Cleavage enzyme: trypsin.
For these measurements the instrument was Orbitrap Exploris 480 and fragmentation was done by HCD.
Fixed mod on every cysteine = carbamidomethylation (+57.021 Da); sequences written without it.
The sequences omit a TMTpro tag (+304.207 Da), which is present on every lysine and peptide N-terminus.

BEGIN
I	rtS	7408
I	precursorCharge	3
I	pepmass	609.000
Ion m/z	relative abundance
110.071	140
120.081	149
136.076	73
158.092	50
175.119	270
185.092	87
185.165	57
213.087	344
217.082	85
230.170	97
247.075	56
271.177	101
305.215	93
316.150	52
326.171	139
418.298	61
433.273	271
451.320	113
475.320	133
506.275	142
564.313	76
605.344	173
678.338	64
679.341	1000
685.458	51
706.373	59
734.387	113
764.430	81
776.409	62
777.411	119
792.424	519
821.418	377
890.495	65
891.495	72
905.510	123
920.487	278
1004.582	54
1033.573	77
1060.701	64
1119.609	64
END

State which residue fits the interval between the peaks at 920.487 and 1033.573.
The spacing of 113.086 matches leucine or isoleucine (L/I), whose residue mass is 113.084.

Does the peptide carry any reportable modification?
Nope.

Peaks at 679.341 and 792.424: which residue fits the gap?
Gap 113.083: leucine or isoleucine (L/I), residue mass 113.084.

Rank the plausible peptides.
QMDIIVSEVSMIR (prob. 99%)

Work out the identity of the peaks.
679.341  b3
792.424  b4
821.418  y7
920.487  y8
433.273  b1
175.119  y1
605.344  y5
506.275  y4
905.510  b5
734.387  y6
271.177  y2-NH3
305.215  whole tag
217.082  SE internal
764.430  a4
1033.573  y9
564.313  b2
247.075  MD internal
1004.582  b6
316.150  VSE internal
158.092  y1-NH3